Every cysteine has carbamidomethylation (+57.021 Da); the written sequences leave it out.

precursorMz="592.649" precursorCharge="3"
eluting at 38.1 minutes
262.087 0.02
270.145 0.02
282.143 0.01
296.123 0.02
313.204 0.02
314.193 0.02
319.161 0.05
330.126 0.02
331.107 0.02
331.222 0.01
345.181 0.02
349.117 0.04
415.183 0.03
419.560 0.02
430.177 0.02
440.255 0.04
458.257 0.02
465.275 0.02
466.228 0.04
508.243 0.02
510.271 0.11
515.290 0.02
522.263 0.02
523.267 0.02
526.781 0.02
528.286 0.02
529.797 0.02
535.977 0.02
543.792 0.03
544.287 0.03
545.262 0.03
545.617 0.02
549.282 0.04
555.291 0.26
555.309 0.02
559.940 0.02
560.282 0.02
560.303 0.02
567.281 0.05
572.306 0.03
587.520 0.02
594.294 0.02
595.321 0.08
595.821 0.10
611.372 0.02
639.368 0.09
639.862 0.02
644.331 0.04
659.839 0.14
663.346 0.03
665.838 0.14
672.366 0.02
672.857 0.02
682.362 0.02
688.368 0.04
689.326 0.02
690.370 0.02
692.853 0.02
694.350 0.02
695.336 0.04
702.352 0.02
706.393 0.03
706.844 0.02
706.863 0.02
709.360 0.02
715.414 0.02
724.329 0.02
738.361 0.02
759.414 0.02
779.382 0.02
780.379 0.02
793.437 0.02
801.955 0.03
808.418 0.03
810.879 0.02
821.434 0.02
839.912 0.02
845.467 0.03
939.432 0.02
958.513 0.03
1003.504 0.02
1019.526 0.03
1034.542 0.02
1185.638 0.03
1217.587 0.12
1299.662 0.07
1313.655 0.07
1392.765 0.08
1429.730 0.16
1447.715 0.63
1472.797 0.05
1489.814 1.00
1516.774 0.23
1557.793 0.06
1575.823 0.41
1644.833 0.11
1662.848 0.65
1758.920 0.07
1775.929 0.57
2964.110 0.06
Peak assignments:
* 314.193 = y2-NH3
* 330.126 = internal EEA
* 331.222 = y2
* 440.255 = b4-H2O
* 458.257 = b4
* 595.321 = y10^2+
* 595.821 = y10^2+ 13C
* 659.839 = y11^2+
* 665.838 = b12^2+
* 706.393 = y5
* 821.434 = y6
* 1217.587 = b11
* 1313.655 = b12-NH3
* 1429.730 = y12-H2O
* 1447.715 = y12
* 1557.793 = y13-H2O
* 1575.823 = y13
* 1644.833 = y14-H2O
* 1662.848 = y14
* 1775.929 = precursor
Candidate: ISKEEAIPSDFIDRR
Probability: 99%
PTMs: none | Calculated mass: 1774.9214 Da | Intensity explained: 48% | Backbone bonds with an ion: 10 of 14 | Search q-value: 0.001 | Measured neutral mass: 1774.925 Da

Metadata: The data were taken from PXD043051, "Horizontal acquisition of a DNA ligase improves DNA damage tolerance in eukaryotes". organism=Adineta vaga. Recorded for this sample: material: whole animal soluble protein extract. Protein digestion was performed with trypsin. Instrument used: timsTOF Pro.